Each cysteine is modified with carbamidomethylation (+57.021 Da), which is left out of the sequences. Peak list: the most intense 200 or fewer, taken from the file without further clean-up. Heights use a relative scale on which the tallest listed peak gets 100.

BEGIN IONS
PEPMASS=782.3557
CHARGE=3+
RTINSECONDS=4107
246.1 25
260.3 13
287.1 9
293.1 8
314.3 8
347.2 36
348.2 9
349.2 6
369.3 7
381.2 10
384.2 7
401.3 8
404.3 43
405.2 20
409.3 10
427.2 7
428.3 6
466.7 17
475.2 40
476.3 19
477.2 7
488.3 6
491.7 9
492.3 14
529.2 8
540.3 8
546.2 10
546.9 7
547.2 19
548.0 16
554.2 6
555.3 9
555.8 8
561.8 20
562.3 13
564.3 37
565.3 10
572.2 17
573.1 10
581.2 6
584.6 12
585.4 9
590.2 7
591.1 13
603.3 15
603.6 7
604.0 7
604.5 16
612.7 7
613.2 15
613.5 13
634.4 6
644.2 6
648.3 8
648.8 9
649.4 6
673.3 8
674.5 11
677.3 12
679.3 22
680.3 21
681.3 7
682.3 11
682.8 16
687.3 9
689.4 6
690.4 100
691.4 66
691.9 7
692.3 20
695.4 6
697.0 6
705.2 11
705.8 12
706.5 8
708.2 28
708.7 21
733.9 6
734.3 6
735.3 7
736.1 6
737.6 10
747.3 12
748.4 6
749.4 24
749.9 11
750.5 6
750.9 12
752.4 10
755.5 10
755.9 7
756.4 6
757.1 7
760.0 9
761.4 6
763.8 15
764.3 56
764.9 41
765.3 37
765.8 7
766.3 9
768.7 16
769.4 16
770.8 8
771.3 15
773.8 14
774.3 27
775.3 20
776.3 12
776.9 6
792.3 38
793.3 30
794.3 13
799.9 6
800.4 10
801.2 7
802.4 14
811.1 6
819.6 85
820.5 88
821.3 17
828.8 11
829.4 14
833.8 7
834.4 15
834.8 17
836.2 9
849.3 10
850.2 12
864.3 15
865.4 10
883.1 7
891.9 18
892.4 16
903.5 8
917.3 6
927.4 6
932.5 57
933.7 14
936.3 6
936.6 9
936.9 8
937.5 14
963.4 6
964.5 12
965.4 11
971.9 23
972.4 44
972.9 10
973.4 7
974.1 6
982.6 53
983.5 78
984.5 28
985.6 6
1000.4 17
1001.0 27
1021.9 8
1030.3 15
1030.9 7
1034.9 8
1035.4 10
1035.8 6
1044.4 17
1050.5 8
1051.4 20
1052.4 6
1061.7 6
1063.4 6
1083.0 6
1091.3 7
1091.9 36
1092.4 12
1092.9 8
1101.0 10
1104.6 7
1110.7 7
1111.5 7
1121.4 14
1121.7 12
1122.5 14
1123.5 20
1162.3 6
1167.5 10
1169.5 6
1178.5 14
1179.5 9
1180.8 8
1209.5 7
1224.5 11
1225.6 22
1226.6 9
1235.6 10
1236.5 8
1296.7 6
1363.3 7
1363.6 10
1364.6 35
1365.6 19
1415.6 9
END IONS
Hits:
#1 ASGANYDLGSNAGGQYESQAGSIK	confident, 99%
Modified residues: none; Formula: C97H149N29O39; Cleavages seen: 18 of 23; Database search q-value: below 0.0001; Stretches of unproven order: A1-A4, S10-N11, I23-K24
Peak assignments: 260.3 y(2), 347.2 y(3), 404.3 y(4), 475.2 y(5), 603.3 y(6), 690.4 y(7), 819.6 y(8), 982.6 y(9), 1110.7 y(10), 1167.5 y(11), 1224.5 y(12), 648.3 y(13)^2+, 1030.3 y(20)^2+, 287.1 b(4), 401.3 b(5), 564.3 b(6), 679.3 b(7), 792.3 b(8), 849.3 b(9), 1050.5 b(11), 1178.5 b(13), 1235.6 b(14), 1363.6 b(15), 682.3 b(15)^2+, 546.2 b(6)-H2O, 565.3 b(6) iso1, 1179.5 b(13) iso1, 1236.5 b(14) iso1

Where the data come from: The analysed material came from Prymnesium parvum. Recorded for this sample: strain: 12B1; material: lyophilized cell pellet; extract: tryptic peptides (urea/SDS lysate). Proteins were cut into peptides with trypsin. Note that the data were acquired on Orbitrap Fusion with CID fragmentation. Fragment masses are of low resolution, good to about 0.5 m/z.